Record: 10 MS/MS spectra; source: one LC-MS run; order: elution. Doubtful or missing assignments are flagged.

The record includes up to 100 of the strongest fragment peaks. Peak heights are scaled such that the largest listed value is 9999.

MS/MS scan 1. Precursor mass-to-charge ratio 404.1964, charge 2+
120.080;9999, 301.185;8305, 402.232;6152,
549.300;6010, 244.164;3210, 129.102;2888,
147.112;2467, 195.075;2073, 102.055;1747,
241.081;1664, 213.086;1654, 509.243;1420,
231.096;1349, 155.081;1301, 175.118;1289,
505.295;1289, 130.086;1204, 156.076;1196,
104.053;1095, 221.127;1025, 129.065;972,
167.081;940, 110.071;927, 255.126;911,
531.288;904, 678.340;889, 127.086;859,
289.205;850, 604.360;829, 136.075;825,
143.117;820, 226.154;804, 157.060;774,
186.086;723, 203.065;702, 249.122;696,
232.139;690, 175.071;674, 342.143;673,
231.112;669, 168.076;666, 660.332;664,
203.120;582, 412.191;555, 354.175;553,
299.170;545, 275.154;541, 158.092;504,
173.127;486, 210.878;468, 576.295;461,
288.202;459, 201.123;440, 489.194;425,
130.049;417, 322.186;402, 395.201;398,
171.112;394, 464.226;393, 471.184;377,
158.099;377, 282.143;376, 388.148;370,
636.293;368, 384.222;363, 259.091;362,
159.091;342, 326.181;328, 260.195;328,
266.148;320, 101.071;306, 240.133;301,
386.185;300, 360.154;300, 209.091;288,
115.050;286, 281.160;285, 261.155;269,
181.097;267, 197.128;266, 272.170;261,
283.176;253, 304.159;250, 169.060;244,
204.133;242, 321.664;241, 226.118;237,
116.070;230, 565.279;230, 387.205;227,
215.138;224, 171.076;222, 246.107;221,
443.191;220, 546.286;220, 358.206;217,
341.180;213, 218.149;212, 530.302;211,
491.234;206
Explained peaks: 120.08 immonium F, 301.19 y3, 402.23 y4, 549.30 y5, 244.16 y2, 129.10 y1-H2O, 147.11 y1, 102.06 a1, 241.08 b2-H2O, 231.10 a2, 155.08 int(GP), 130.09 y1-NH3, 221.13 int(FT-CO), 531.29 y5-H2O, 678.34 y6, 127.09 int(GP-CO), 226.15 y2-H2O, 249.12 int(FT), 231.11 int(FT-H2O), 660.33 y6-H2O, 275.15 y5²⁺, 489.19 b4-H2O, 388.15 b3-H2O, 384.22 y4-H2O, 259.09 b2, 266.15 y5-H2O²⁺, 283.18 y3-H2O
Ranking:
#1 EEFTGPK [0.99]
Share of listed intensity explained: 59%; Specificity: one end was not made by the enzyme; Order not shown by the fragments: none

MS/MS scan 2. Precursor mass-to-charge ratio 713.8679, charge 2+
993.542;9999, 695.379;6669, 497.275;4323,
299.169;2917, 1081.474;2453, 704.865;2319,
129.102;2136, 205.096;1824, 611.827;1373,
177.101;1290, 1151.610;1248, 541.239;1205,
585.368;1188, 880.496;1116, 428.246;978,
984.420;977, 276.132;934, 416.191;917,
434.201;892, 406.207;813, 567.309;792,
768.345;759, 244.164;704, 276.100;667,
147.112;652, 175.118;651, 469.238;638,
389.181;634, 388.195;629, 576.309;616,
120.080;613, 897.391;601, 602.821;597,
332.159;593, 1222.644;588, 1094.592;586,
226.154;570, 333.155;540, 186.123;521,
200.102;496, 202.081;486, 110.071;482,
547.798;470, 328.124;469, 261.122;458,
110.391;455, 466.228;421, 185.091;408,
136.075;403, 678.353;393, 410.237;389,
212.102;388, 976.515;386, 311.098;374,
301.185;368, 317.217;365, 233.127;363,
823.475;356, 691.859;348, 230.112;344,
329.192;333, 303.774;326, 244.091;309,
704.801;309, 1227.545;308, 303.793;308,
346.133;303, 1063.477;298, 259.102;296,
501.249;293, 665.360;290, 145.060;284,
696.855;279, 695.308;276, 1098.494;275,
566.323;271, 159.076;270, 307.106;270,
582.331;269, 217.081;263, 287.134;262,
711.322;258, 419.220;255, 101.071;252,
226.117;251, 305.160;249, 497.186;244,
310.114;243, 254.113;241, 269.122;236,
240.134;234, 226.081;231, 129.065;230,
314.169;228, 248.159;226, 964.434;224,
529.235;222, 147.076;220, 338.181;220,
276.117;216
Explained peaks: 993.54 y10, 695.38 y7, 497.28 y10²⁺, 299.17 int(P[Oxidation]GK), 704.87 p-H2O²⁺, 205.10 b2, 611.83 y13²⁺, 177.10 a2, 1151.61 y12, 880.50 y9, 276.13 b3, 416.19 b5-H2O, 434.20 b5, 406.21 a5, 567.31 y12-H2O²⁺, 175.12 y1, 469.24 int(P[Oxidation]GKP[Oxidation]G), 576.31 y12²⁺, 120.08 immonium F, 602.82 y13-H2O²⁺, 1222.64 y13, 1094.59 y11, 333.16 b4, 186.12 int(GK), 547.80 y11²⁺, 678.35 y7-NH3, 212.10 int(AGT-H2O), 976.52 y10-NH3, 823.48 y8, 230.11 int(AGT), 329.19 y3, 159.08 int(GT), 582.33 y6, 101.07 int(AG-CO), 305.16 a4, 129.07 int(AG), 529.24 b6-H2O
Ranking:
#1 GFAGTP[Oxidation]GKP[Oxidation]GPVGPR [0.40]

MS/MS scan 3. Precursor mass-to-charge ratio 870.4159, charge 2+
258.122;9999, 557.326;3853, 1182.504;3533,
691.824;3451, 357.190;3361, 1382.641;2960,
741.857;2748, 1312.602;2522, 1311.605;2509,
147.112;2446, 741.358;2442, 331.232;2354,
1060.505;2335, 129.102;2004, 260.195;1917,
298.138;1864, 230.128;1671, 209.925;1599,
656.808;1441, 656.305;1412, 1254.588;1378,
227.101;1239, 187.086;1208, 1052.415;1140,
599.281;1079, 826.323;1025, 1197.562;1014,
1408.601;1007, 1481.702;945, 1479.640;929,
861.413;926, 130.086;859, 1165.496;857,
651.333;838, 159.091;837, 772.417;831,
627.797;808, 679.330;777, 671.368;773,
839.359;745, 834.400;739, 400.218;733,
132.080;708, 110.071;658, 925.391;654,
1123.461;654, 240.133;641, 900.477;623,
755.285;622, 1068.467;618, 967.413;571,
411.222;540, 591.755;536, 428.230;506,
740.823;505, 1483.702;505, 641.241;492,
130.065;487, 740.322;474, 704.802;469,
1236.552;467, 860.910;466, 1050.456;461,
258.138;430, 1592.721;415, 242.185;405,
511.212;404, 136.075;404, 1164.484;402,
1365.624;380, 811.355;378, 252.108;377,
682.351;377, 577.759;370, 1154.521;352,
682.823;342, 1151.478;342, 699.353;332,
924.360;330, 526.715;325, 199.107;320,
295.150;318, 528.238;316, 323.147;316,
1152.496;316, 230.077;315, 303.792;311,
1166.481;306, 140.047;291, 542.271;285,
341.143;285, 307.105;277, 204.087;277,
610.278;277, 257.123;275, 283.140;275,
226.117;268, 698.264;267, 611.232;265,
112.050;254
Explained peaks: 258.12 b2, 557.33 y5, 1182.50 b11, 691.82 y13²⁺, 357.19 b3, 1382.64 y13, 741.86 y14²⁺ iso1, 1312.60 y12 iso1, 1311.61 y12, 147.11 y1, 741.36 y14²⁺, 331.23 y3, 1060.51 y9, 129.10 y1-H2O, 260.20 y2, 298.14 int(PEA), 230.13 a2, 656.81 y12²⁺ iso1, 656.31 y12²⁺, 1254.59 y11, 227.10 int(PE), 599.28 y10²⁺, 1197.56 y10, 1408.60 b13, 1481.70 y14, 1479.64 b14, 861.41 p-H2O²⁺ iso1, 130.09 y1-NH3, 651.33 a7, 159.09 immonium W, 772.42 y7, 627.80 y11²⁺, 679.33 b7, 671.37 y6, 839.36 b8, 834.40 y15²⁺, 110.07 immonium H, 900.48 y8, 1068.47 b10, 967.41 b9, 411.22 int(PEAL), 591.76 b11²⁺, 428.23 b4, 740.82 b14²⁺ iso1, 740.32 b14²⁺, 704.80 b13²⁺, 860.91 p-H2O²⁺, 1050.46 b10-H2O, 1592.72 b15, 242.19 y2-H2O, 1365.62 y13-NH3, 252.11 int(GGH), 682.82 y13-H2O²⁺, 199.11 int(PE-CO), 323.15 int(AGGH), 542.27 b6, 341.14 int(NPE)
Ranking:
#1 AWVAGGHC[Carbamidomethyl]QTNPEALK with an M+1 precursor [0.99]
Share of listed intensity explained: 79%; Order not shown by the fragments: P12-E13

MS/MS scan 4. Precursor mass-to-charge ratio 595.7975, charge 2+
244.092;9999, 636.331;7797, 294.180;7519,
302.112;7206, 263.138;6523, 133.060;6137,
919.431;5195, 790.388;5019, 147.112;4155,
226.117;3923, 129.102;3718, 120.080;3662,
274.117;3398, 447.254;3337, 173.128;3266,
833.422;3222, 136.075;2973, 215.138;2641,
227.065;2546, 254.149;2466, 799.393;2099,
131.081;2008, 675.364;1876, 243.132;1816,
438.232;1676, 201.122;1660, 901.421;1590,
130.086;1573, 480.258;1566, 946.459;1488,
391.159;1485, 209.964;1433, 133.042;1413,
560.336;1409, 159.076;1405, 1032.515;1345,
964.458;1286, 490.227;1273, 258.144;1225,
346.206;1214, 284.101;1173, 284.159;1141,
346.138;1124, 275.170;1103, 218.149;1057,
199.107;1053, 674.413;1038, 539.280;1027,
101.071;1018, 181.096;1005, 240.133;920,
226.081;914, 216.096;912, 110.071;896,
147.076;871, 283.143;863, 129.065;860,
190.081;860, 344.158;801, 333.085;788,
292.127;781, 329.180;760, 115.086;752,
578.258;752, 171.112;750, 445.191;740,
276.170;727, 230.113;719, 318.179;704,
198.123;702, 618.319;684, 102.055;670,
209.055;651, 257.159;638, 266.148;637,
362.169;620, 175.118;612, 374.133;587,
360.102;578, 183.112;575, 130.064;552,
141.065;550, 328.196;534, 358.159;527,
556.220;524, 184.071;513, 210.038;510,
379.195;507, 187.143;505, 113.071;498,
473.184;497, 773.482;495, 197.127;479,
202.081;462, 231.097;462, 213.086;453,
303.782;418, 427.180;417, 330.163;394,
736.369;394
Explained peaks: 919.43 y8, 790.39 y7, 147.11 y1, 129.10 y1-H2O, 447.25 y4, 254.15 b3-H2O, 131.08 a2, 675.36 y6, 201.12 y2-NH3, 901.42 y8-H2O, 130.09 y1-NH3, 560.34 y5, 159.08 b2, 1032.52 y9, 346.21 y3, 218.15 y2, 101.07 immonium Q, 329.18 y3-NH3, 445.19 int(SLED), 102.06 immonium E, 360.10 int(EDD), 141.07 b2-H2O, 328.20 y3-H2O, 358.16 int(LED), 473.18 int(LEDD), 330.16 int(SLE)
Ranking:
#1 ASLEDDITQAK [0.99]
Share of listed intensity explained: 27%; Specificity: one end was not made by the enzyme; Order not shown by the fragments: A1-S2

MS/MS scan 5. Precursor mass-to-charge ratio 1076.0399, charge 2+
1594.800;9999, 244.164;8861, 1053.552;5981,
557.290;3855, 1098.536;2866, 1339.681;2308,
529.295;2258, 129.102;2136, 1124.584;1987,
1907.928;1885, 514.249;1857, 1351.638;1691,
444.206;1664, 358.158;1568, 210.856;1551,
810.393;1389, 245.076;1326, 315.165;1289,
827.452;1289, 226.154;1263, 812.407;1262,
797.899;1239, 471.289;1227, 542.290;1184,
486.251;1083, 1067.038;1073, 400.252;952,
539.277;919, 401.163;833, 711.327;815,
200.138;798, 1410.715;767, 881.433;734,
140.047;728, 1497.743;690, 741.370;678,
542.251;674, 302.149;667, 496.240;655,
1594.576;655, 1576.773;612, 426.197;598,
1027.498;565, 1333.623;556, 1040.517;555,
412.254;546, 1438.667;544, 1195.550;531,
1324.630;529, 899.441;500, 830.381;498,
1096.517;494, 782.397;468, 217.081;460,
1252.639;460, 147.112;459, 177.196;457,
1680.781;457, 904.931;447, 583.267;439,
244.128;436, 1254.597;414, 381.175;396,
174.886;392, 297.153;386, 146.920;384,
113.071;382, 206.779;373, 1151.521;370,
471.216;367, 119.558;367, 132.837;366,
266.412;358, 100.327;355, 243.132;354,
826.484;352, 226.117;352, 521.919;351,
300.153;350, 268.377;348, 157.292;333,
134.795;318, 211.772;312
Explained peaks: -
Ranking: no confident match

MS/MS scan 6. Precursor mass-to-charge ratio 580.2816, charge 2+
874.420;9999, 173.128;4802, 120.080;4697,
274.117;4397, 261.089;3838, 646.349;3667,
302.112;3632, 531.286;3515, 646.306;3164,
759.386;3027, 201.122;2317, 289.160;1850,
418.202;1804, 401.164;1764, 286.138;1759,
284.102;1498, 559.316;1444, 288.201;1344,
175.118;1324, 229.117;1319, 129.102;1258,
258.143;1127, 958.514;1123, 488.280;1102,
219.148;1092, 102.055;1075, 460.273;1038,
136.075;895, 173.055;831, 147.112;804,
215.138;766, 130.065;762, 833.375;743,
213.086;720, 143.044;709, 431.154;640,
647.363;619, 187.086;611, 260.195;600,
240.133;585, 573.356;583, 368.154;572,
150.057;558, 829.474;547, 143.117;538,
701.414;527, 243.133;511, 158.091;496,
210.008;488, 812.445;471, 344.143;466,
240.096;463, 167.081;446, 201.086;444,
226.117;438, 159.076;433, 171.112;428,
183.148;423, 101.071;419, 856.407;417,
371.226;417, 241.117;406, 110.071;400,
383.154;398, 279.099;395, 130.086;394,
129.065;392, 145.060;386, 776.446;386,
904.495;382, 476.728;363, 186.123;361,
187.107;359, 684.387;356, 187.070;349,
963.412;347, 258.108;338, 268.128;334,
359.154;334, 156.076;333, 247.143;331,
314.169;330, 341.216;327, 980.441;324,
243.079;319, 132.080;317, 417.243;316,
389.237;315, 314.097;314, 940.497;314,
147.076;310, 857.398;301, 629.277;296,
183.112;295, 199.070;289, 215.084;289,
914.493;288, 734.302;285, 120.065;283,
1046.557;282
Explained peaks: 874.42 y8, 531.29 y5, 646.31 y6, 289.16 y3, 418.20 y4, 401.16 b4, 286.14 b3, 175.12 y1, 258.14 a3, 102.06 immonium E, 173.06 b2, 158.09 y1-NH3, 344.14 int(DLD), 856.41 y8-H2O, 383.15 b4-H2O, 145.06 a2, 268.13 b3-H2O, 857.40 y8-NH3, 629.28 b6
Ranking:
#1 DGIDLDIEGGR [0.99]
Share of listed intensity explained: 31%; Specificity: one end was not made by the enzyme; Order not shown by the fragments: D1-G2

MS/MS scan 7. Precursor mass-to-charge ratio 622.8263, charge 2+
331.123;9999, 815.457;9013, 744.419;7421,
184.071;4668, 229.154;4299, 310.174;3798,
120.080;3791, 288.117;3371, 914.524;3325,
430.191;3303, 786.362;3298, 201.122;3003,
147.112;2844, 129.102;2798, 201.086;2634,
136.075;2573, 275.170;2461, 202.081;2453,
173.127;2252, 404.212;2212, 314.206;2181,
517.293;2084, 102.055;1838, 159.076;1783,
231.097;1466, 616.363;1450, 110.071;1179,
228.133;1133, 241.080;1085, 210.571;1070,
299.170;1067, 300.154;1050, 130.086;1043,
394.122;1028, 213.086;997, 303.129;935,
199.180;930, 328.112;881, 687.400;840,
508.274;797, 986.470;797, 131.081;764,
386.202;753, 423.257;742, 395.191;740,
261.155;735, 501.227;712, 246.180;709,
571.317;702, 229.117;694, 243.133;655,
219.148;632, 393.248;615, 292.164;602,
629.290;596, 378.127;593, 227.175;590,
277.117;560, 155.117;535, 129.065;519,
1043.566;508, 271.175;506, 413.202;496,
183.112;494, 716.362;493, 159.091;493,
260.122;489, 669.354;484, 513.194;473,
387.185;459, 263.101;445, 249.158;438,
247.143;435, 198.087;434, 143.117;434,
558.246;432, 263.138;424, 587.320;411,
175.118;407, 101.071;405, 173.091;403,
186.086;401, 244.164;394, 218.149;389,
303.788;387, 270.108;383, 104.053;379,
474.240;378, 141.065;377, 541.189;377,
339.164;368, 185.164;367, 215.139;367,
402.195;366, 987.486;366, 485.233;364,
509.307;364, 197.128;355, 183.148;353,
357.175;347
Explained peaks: 331.12 b3, 815.46 y9, 744.42 y8, 184.07 b2-H2O, 914.52 y10, 430.19 b4, 201.12 y2-NH3, 147.11 y1, 129.10 y1-H2O, 201.09 int(AE), 275.17 y3, 202.08 b2, 404.21 y4, 517.29 y5, 102.06 immonium E, 616.36 y6, 228.13 int(VAG), 299.17 int(VAGA), 300.15 int(AEV), 130.09 y1-NH3, 303.13 a3, 687.40 y7, 386.20 y4-H2O, 501.23 b5, 229.12 int(EV), 243.13 int(IE), 629.29 b7, 129.07 int(AG), 1043.57 y11, 387.19 y4-NH3, 558.25 b6, 101.07 int(AG-CO), 173.09 int(AE-CO), 218.15 y2, 215.14 int(IE-CO), 402.20 a4, 357.18 int(EVAG)
Ranking:
#1 [Carbamyl]-SAEVAGAVIEGAK [0.90]
Share of listed intensity explained: 56%; Order not shown by the fragments: S1-A2

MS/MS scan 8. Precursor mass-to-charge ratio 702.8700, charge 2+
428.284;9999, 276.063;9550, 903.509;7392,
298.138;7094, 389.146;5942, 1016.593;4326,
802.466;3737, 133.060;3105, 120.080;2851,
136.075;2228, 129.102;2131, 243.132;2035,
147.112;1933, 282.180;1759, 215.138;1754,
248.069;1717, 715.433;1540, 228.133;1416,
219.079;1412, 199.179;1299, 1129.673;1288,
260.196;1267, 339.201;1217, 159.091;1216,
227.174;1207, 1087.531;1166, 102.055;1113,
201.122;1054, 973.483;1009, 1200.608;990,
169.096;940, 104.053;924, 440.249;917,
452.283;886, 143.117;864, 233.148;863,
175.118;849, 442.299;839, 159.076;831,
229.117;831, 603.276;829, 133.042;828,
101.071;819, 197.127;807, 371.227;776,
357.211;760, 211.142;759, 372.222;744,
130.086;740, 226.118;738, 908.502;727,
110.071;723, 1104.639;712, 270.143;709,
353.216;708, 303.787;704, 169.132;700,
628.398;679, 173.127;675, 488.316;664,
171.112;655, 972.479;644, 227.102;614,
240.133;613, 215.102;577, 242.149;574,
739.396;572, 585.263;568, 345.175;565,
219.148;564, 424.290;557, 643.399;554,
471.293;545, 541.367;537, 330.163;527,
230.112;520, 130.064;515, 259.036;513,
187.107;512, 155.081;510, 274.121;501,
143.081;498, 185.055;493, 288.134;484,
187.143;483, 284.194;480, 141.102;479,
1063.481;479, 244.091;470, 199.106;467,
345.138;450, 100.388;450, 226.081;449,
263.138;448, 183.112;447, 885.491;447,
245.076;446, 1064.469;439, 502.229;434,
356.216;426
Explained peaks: 428.28 y4, 276.06 b2, 903.51 y9, 389.15 b3, 1016.59 y10, 802.47 y8, 129.10 y1-H2O, 147.11 y1, 282.18 int(LPA), 215.14 int(LT), 248.07 a2, 715.43 y7, 199.18 int(LL-CO), 1129.67 y11, 260.20 y2, 227.17 int(LL), 201.12 int(SL), 169.10 int(PA), 603.28 b5, 133.04 immonium C(cam), 197.13 int(LT-H2O), 211.14 int(LP), 130.09 y1-NH3, 628.40 y6, 173.13 int(SL-CO), 585.26 b5-H2O, 541.37 y5, 274.12 int(C[Carbamidomethyl]L), 187.14 int(LT-CO), 141.10 int(PA-CO), 183.11 int(SL-H2O), 885.49 y9-H2O, 502.23 b4
Ranking:
#1 DC[Carbamidomethyl]LLTSSSLPAIK [0.99]
Share of listed intensity explained: 53%; Specificity: one end was not made by the enzyme; Order not shown by the fragments: D1-C2, P10-A11

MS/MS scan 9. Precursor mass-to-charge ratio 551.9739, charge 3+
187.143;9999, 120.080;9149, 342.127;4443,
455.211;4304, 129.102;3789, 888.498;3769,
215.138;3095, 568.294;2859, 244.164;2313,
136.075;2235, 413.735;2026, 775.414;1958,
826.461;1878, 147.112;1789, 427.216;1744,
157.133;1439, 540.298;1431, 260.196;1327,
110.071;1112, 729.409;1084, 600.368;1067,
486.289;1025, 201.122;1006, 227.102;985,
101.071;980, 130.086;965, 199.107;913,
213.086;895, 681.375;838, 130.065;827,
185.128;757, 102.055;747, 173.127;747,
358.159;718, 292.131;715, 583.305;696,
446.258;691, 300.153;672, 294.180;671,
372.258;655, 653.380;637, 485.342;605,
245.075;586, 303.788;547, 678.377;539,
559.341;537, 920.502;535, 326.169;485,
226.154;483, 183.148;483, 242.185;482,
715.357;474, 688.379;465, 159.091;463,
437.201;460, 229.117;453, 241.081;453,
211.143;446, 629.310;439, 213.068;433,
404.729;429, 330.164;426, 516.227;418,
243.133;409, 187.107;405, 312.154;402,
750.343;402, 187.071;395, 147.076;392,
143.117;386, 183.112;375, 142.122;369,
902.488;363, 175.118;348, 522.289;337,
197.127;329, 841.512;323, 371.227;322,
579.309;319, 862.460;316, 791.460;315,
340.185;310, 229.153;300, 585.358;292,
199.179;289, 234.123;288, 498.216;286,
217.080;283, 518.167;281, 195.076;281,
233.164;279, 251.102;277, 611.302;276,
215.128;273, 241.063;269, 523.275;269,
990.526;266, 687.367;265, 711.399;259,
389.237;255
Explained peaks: 120.08 immonium F, 342.13 int(PDE), 455.21 b4, 129.10 y1-H2O, 568.29 b5, 244.16 y2, 413.74 y7²⁺, 826.46 y7, 147.11 y1, 427.22 a4, 540.30 a5, 729.41 y6, 600.37 y5, 130.09 y1-NH3, 681.38 b6, 102.06 immonium E, 358.16 int(DEI), 583.31 int(PEDIK), 372.26 y3, 653.38 a6, 485.34 y4, 326.17 b3, 226.15 y2-H2O, 183.15 a2, 715.36 int(PDEILF), 437.20 b4-H2O, 211.14 b2, 404.73 y7-H2O²⁺, 711.40 y6-H2O
Ranking:
#1 LPDEILFPEDIKPK [0.99]
Share of listed intensity explained: 47%; Specificity: one end was not made by the enzyme; Order not shown by the fragments: L1-P2

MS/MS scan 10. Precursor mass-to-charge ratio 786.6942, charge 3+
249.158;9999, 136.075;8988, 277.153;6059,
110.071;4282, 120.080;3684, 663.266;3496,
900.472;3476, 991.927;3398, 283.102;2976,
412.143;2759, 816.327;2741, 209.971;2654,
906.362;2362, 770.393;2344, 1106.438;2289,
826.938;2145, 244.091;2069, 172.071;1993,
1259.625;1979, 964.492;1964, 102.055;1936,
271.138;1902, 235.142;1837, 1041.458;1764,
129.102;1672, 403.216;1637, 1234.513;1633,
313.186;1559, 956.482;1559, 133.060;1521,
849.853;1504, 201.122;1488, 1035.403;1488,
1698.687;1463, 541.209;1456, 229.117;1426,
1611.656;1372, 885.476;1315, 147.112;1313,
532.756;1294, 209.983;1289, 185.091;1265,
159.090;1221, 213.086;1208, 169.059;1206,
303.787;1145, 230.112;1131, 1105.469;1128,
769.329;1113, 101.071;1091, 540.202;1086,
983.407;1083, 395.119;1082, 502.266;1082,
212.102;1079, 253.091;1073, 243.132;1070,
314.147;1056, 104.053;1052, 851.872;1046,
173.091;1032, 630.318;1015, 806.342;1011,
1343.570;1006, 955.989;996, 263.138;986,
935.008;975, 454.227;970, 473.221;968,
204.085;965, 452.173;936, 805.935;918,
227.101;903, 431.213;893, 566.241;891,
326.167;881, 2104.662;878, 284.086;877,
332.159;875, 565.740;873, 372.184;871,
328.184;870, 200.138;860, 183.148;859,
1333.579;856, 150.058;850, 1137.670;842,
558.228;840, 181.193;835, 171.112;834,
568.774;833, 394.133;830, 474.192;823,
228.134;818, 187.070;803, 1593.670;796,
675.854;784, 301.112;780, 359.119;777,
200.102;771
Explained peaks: 249.16 a2, 136.08 immonium Y, 277.15 b2, 110.07 immonium H, 120.08 immonium F, 991.93 y17²⁺, 102.06 immonium E, 271.14 int(VGN), 1041.46 y18²⁺, 1234.51 y10, 849.85 y14²⁺, 1698.69 y14, 1611.66 y13, 1105.47 y9, 983.41 y17-NH3²⁺, 806.34 y13²⁺, 372.18 int(GNLS), 1333.58 y11, 1593.67 y13-H2O
Ranking:
#1 IYVGNLSYDVEDKDLEDHFS [0.90]
Share of listed intensity explained: 33%; Specificity: one end was not made by the enzyme; Order not shown by the fragments: I1-Y2, G4-L6, Y8-D9, D12-S20

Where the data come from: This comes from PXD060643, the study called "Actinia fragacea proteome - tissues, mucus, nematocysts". The analysed material came from Actinia fragacea. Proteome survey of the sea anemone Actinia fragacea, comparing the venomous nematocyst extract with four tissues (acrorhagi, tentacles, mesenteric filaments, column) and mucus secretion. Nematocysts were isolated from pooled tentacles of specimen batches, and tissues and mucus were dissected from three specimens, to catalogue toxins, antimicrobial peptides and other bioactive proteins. The sample: extract: SDT buffer protein extract, trypsin digest. The proteins had been digested by trypsin. The peptide ions were fragmented by HCD; the mass spectrometer was Q Exactive HF.